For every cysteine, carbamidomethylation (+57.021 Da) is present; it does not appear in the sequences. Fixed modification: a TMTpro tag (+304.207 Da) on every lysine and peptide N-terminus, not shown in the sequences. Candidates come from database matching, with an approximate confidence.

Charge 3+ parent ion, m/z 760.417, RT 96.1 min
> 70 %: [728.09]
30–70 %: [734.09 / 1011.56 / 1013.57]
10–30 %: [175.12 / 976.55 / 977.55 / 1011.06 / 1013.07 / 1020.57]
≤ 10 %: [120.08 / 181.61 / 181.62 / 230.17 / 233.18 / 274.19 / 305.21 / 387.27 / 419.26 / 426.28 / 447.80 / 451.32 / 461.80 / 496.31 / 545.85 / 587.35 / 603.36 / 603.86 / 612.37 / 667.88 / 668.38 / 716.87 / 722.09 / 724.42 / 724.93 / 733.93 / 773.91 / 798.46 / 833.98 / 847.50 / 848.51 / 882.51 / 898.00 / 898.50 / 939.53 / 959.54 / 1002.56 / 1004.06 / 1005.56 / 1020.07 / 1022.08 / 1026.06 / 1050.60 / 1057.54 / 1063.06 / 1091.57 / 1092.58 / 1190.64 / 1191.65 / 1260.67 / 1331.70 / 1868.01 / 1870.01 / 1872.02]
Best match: NKAS[+79.9663]VDELFAEIVR 0.99
Mods: phosphorylation on S4
Intensity explained: 24%
Protein: Ras-related protein Rap-2b (Rap2b, P61226)
Taxon: Mus musculus
Neutral mass: 2278.229 Da
Residues the ladder does not order: L8-F9, A10-E11
Peak labels: 120.08: imm. F, 175.12: y1, 274.19: y2, 305.21: intact tag, 387.27: y3, 419.26: b1, 426.28: b2(2+), 461.80: b3(2+), 496.31: b4-98(2+), 545.85: b5-98(2+), 587.35: y5, 603.36: b6-98(2+), 603.86: b6-98(2+) isotope, 667.88: b7-98(2+), 668.38: b7-98(2+) isotope, 716.87: b7(2+), 724.42: b8-98(2+), 724.93: b8-98(2+) isotope, 847.50: y7, 898.00: b11-98(2+), 976.55: y8, 1091.57: y9, 1190.64: y10

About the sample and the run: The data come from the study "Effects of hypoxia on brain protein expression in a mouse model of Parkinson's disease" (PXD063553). The sample is from Mus musculus. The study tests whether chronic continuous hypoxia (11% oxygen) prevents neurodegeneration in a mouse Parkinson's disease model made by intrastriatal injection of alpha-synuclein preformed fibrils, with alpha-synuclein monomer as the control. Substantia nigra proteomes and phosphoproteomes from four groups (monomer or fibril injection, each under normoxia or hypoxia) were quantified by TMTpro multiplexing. Conditions of this sample: strain: C57BL/6J; material: substantia nigra; extract: phosphopeptide enrichment (Fe-NTA); method: TMTpro multiplex, Orbitrap LC-MS/MS; mixed conditions: alpha-synuclein monomer or preformed fibril injection, normoxia (21% oxygen) or hypoxia (11% oxygen). The protein sample was treated with trypsin for digestion. Fragmentation type: HCD.